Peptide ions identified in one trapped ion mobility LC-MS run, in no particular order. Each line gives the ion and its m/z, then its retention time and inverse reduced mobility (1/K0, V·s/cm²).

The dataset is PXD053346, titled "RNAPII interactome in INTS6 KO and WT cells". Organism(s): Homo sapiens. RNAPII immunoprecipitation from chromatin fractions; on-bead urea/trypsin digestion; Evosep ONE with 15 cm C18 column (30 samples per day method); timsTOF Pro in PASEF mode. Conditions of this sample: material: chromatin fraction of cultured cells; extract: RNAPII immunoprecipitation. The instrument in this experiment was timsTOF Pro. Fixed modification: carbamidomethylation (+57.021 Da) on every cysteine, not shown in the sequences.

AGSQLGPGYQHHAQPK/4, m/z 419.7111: 7.4 min, 1/K0 0.727
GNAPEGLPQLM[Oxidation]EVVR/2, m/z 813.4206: 29.3 min, 1/K0 1.010
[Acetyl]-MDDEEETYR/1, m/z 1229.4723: 17.7 min, 1/K0 1.434
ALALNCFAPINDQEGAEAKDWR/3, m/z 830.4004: 30.8 min, 1/K0 0.921
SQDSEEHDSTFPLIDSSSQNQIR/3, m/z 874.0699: 25.0 min, 1/K0 0.923
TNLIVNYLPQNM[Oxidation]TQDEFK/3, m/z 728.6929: 36.1 min, 1/K0 0.873
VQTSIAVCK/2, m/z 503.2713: 13.0 min, 1/K0 0.807
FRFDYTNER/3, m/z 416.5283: 18.5 min, 1/K0 0.705
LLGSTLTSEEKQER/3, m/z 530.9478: 15.4 min, 1/K0 0.810
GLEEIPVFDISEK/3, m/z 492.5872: 36.4 min, 1/K0 0.768
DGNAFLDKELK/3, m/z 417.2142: 20.8 min, 1/K0 0.701
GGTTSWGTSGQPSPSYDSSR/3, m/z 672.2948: 16.5 min, 1/K0 0.820
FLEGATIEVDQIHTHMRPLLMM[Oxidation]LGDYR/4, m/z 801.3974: 41.9 min, 1/K0 0.970
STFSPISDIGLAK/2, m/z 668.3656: 30.9 min, 1/K0 0.952
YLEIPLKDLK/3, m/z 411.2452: 27.8 min, 1/K0 0.792
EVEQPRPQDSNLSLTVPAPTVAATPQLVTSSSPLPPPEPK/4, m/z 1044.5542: 34.4 min, 1/K0 1.192
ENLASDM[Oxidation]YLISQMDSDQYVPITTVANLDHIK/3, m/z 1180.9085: 41.5 min, 1/K0 1.106
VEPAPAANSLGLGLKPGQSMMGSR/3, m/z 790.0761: 27.1 min, 1/K0 0.941
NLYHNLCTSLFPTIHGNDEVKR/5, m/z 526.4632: 27.1 min, 1/K0 0.842
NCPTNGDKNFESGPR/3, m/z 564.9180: 9.1 min, 1/K0 0.798
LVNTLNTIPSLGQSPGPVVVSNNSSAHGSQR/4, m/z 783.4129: 28.9 min, 1/K0 1.014
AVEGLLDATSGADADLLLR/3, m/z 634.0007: 38.5 min, 1/K0 0.877
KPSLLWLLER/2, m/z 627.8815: 35.6 min, 1/K0 0.925
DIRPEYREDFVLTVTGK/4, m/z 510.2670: 27.9 min, 1/K0 0.773
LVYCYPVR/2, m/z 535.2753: 20.6 min, 1/K0 0.830
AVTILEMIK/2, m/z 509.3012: 35.0 min, 1/K0 0.829
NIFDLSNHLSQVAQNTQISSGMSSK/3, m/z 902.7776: 33.9 min, 1/K0 0.957
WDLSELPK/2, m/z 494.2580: 30.1 min, 1/K0 0.820
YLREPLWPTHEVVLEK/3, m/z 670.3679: 26.3 min, 1/K0 0.935
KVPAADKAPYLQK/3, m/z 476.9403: 11.4 min, 1/K0 0.789
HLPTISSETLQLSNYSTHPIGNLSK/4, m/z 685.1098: 29.0 min, 1/K0 0.943
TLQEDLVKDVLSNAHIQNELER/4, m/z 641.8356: 38.8 min, 1/K0 0.856
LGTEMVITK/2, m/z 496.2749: 18.7 min, 1/K0 0.795
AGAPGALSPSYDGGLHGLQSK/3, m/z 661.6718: 21.3 min, 1/K0 0.942
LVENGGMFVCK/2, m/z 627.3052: 20.8 min, 1/K0 0.904
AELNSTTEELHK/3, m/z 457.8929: 11.4 min, 1/K0 0.743
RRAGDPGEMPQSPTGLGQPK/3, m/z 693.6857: 14.0 min, 1/K0 0.842
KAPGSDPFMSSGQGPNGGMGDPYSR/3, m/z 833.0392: 21.2 min, 1/K0 0.913
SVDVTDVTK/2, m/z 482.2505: 14.2 min, 1/K0 0.791
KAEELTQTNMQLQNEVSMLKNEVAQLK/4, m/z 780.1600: 38.1 min, 1/K0 0.969
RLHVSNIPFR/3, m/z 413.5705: 16.9 min, 1/K0 0.727
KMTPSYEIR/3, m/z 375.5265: 13.0 min, 1/K0 0.707
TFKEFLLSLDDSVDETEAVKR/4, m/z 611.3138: 35.8 min, 1/K0 0.874
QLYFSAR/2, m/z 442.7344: 19.0 min, 1/K0 0.800
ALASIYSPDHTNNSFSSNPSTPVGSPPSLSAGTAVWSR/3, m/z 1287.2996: 32.0 min, 1/K0 1.132
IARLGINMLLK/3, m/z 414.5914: 32.2 min, 1/K0 0.643
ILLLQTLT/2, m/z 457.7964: 41.9 min, 1/K0 0.802
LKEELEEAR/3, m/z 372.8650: 10.2 min, 1/K0 0.736
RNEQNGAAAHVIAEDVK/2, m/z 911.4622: 12.7 min, 1/K0 1.081
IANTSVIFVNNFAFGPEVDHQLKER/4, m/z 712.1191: 34.2 min, 1/K0 0.906
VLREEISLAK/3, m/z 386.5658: 16.6 min, 1/K0 0.726
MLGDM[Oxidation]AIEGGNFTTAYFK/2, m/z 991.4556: 33.4 min, 1/K0 1.139
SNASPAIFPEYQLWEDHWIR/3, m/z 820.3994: 40.0 min, 1/K0 0.966
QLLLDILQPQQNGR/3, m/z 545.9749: 37.4 min, 1/K0 0.796
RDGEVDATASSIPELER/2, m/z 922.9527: 21.1 min, 1/K0 1.054
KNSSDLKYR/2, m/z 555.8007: 13.0 min, 1/K0 0.845
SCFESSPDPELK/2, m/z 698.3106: 17.5 min, 1/K0 0.930
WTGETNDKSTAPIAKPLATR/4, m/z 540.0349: 15.4 min, 1/K0 0.864
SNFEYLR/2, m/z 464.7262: 19.4 min, 1/K0 0.797
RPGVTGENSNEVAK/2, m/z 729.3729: 7.1 min, 1/K0 0.944
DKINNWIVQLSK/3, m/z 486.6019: 30.9 min, 1/K0 0.750
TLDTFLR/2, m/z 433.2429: 24.6 min, 1/K0 0.778
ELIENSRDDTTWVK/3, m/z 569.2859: 19.5 min, 1/K0 0.823
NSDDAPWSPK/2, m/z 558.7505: 16.4 min, 1/K0 0.832